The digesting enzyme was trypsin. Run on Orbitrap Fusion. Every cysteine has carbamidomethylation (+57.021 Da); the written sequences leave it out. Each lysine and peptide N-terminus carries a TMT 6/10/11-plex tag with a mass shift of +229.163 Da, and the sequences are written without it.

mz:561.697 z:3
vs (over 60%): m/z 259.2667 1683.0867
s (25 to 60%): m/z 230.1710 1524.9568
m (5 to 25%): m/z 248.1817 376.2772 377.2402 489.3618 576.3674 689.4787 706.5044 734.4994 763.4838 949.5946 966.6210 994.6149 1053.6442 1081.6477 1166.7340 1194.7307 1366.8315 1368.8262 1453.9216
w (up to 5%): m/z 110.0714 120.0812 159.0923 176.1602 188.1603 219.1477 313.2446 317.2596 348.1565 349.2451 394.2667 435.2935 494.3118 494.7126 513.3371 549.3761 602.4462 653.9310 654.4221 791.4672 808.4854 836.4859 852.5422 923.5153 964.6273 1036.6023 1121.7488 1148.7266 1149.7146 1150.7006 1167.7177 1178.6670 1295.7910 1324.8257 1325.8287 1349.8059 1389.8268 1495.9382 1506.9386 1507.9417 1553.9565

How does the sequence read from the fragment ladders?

Precursor record: m/z 561.697 | charge 3+ | neutral mass 1682.069 Da.

Stepping through the y ions from the C-terminus, beginning from water plus a proton (19.018):
y1 376.2772: +357.2594 = K(+229.16)
y2 489.3618: +113.0846 = L/I
y3 602.4462: +113.0844 = L/I
y4 689.4787: +87.0325 = S
y5 852.5422: +163.0635 = Y
y6 949.5946: +97.0524 = P
Gap between the last y ion and the whole peptide (MH+): 733.48 = possibly F + K(+229.16), after taking off the terminal +229.16

b series, N-terminal end first, starting from the mass of a proton (1.007):
b1 377.2402: +376.2329 = F with the terminal +229.16
b2 734.4994: +357.2592 = K(+229.16)
b4 994.6149: +260.1155 = possibly L/I + M(+15.99), or P + Y
b5 1081.6477: +87.0328 = S
b6 1194.7307: +113.0830 = L/I
Remainder from the last b ion to MH+ minus water: 470.34 = possibly K(+229.16) + L/I

Calculated mass 1682.074 Da; matched peptide FKPYSLLK. The mass differences alone cannot distinguish L from I.

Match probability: 0.99
Ions assigned: 376.2772: y1; 489.3618: y2; 602.4462: y3; 689.4787: y4; 852.5422: y5; 949.5946: y6; 653.9310: y7^2; 377.2402: b1; 734.4994: b2; 994.6149: b4; 1081.6477: b5; 1194.7307: b6; 349.2451: a1; 706.5044: a2; 966.6210: a4; 1166.7340: a6; 1683.0867: precursor; 348.1565: int. PYS; 120.0812: immonium F; 230.1710: intact tag